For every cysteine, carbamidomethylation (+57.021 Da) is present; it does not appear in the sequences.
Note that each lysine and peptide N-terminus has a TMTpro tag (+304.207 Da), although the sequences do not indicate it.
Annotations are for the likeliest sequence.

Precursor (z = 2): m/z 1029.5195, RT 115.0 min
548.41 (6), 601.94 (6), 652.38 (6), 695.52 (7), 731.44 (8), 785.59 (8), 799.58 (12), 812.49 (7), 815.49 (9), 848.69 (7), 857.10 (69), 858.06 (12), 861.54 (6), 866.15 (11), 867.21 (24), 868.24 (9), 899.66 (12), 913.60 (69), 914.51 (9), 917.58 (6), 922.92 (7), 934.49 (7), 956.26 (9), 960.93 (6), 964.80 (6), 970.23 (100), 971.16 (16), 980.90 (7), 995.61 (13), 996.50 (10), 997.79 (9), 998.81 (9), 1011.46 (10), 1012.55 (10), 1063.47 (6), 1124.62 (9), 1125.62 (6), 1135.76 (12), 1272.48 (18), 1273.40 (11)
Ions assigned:
b3: 652.38
b11^2+: 799.58
b12^2+: 857.10
b13^2+: 913.60
y8-NH3: 917.58
y8: 934.49
b14^2+: 970.23
b6: 995.61
b6 isotope: 996.50
y9: 1063.47
b7: 1124.62
b7 isotope: 1125.62
Peptide call: SMEMLVEHQAHDILT
Probability correct: 99%
Lower-ranked matches: none
Modifications: only the fixed ones
Calculated monoisotopic mass: 2057.0246 Da
Precursor mass error: -0.1 ppm
Explained intensity: 53%
Bonds covered: 7 of 14
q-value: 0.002
Precursor neutral mass: 2057.024 Da
Order not fixed by the main ion series: S1-E3, M4-V6, H8-H11

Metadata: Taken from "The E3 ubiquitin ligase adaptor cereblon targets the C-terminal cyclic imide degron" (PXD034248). The analysed material came from Homo sapiens. Proteins were subjected to digestion with trypsin. The experiment used CID for fragmentation. Fragment masses are of low resolution, good to about 0.5 m/z.